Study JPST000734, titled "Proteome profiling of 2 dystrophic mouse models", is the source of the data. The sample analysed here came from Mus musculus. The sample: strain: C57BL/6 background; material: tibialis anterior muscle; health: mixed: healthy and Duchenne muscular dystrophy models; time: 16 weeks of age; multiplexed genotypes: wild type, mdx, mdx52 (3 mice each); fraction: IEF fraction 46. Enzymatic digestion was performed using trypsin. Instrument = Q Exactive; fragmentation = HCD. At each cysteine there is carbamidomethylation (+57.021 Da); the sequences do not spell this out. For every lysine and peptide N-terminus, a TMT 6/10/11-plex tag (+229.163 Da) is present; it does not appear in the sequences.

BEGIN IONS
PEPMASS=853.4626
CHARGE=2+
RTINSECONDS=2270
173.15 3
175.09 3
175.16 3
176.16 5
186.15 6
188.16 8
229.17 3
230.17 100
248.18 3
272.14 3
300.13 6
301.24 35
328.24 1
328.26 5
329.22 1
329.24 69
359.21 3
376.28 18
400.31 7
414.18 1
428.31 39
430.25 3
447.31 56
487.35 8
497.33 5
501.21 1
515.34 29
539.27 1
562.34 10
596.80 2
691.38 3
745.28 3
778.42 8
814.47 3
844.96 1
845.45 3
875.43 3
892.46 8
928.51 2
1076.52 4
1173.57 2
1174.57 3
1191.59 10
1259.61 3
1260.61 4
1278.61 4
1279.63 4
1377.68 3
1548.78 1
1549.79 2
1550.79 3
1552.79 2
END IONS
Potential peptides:
#1 VVSPW(+15.99)NSEDAK (confidence 60%)
#2 VVSP(+15.99)WNSEDAK (confidence 10%)
Neutral mass: 1704.911 Da
Ion assignments for the first candidate:
  230.17 cleaved tag
  329.24 b1
  447.31 y2
  428.31 b2
  301.24 a1
  515.34 b3
  376.28 y1
  562.34 y3
  1191.59 y8
  892.46 y6
  778.42 y5
  487.35 a3
  400.31 a2
  300.13 int. PW(+15.99)
  497.33 b3-18
  1279.63 y9 M+1
  1278.61 y9
  1076.52 y7-18
  1260.61 y9-18
  875.43 y6-17
  745.28 int. PW(+15.99)NSED
  1377.68 y10
  1259.61 b9
  691.38 y4
  272.14 int. PW(+15.99)-28
  814.47 b5
  1174.57 y8-18 M+1
  928.51 b6
  1173.57 y8-18
  414.18 int. PW(+15.99)N
  501.21 int. SPW(+15.99)N
  844.96 p-17^2